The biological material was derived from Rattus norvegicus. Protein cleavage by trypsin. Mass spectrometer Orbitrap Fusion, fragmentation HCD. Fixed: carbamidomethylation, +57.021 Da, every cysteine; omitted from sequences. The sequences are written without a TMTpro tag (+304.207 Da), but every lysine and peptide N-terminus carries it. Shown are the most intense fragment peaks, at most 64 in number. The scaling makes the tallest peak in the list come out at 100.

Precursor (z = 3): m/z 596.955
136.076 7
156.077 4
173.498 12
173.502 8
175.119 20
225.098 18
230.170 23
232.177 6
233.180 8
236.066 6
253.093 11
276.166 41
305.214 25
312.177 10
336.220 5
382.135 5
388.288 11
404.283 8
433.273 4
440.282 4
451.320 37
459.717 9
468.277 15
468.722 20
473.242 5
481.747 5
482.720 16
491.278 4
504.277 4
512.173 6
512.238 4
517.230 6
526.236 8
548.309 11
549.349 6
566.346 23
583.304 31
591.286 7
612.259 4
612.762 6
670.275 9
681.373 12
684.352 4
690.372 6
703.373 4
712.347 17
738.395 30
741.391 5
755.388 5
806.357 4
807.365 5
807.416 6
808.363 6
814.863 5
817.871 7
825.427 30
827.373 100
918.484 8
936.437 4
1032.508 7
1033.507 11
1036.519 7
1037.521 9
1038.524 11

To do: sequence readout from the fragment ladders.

Precursor m/z = 596.955, charge = 3+, neutral mass = 1787.843 Da.

For the y series, read from the C-terminus and start from water plus a proton (19.018):
y1 451.320: +432.302 = K(+304.21)
y2 566.346: +115.026 = D
y3 681.373: +115.027 = D
y4 738.395: +57.022 = G
y5 825.427: +87.032 = S
Mass difference, last y ion to MH+: 963.42 = a gap, left open

With a proton (1.007) as the starting point, the b ladder from the N-terminus reads:
b1 468.277: +467.270 = Y with the terminal +304.21
b2 583.304: +115.027 = D
b3 712.347: +129.043 = E
b4 827.373: +115.026 = D

Given the precursor mass, the b ion at 827.373 and the y ion at 825.427 break bonds that are 137.06 apart: H

The matched sequence, YDEDHSGDDK, has a theoretical mass of 1787.846 Da.

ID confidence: secure, 99%
Fragment annotation: 136.076 imm Y; 225.098 HS internal; 253.093 DH internal; 305.214 intact tag; 382.135 EDH internal; 440.282 a1; 451.320 y1; 468.277 b1; 481.747 y6 2+; 482.720 b5 2+; 517.230 b6-H2O 2+; 526.236 b6 2+; 566.346 y2; 583.304 b2; 591.286 p-NH3 3+; 612.259 b8 2+; 612.762 b8 2+ iso1; 681.373 y3; 684.352 a3; 712.347 b3; 738.395 y4; 807.416 y5-H2O; 825.427 y5; 827.373 b4